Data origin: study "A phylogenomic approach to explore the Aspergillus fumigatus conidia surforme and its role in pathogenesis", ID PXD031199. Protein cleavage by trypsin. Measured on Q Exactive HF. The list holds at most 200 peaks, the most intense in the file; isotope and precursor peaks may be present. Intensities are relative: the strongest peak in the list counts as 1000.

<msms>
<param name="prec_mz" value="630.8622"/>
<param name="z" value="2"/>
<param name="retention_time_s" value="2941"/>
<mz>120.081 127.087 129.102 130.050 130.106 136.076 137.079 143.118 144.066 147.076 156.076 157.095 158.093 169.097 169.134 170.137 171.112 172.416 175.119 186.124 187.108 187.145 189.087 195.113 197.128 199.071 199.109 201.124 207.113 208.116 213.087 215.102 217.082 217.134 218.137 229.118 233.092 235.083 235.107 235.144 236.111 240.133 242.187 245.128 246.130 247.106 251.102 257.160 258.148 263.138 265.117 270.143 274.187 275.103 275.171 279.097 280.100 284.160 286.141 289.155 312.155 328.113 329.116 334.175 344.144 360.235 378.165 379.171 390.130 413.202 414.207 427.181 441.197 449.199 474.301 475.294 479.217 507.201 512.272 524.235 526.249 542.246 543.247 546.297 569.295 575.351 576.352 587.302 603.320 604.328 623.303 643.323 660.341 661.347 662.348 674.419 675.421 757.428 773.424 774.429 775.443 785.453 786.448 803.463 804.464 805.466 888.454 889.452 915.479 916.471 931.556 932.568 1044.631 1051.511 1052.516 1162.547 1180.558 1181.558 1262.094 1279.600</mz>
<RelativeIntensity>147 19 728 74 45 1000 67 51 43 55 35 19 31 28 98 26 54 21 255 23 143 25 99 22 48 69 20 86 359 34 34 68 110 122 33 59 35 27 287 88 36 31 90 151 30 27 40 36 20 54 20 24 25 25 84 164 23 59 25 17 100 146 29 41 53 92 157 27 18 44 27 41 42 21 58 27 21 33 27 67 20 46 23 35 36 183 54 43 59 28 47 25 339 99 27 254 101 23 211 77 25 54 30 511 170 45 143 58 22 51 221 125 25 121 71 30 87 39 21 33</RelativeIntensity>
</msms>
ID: DTLKEVTSLVR
Assignment confidence: 0.99
Modified residues: none; Formula: C54H97N15O19; Precursor error: +1.1 ppm; Intensity explained: 25%; Backbone bonds with an ion: 8 of 10; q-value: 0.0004; Specificity: one end was not made by the enzyme
Assigned peaks: 803.463: y(7); 175.119: y(1); 674.419: y(6); 931.556: y(8); 575.351: y(5); 804.464: y(7) isotope; 932.568: y(8) isotope; 217.082: b(2); 675.421: y(6) isotope; 312.155: b(3)-H2O; 189.087: a(2); 199.071: b(2)-H2O; 474.301: y(4); 785.453: y(7)-H2O; 576.352: y(5) isotope; 805.466: y(7) 2nd isotope; 587.302: b(5); 257.160: y(2)-NH3; 569.295: b(5)-H2O; 158.093: y(1)-NH3; 1044.631: y(9); 274.187: y(2)